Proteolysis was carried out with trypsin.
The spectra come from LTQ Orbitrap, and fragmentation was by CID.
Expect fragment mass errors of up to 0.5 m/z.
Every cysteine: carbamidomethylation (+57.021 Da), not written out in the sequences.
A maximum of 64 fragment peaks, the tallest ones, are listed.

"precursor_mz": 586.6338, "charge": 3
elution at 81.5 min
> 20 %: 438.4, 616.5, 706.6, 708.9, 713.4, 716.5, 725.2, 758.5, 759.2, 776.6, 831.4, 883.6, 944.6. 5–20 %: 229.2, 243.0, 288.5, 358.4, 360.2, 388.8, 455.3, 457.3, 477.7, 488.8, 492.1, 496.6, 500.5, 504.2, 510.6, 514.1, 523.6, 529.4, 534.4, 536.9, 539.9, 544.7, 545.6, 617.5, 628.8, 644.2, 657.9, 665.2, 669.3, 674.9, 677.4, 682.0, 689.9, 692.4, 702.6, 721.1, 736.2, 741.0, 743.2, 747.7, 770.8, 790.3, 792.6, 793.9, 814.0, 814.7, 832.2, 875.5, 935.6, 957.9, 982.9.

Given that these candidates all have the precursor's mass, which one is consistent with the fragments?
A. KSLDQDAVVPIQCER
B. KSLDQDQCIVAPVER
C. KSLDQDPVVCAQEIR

Select C (KSLDQDPVVCAQEIR). Number of matched b and y ions: 4 for A, 4 for B and 13 for C.

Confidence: highly likely
Marked peaks:
758.5 → y6-H2O
706.6 → y12-H2O^2
438.4 → y7^2
776.6 → y6
616.5 → y5
883.6 → b8
875.5 → y7
492.1 → b9^2
736.2 → b13^2
617.5 → y5 iso1
792.6 → b14^2
288.5 → y2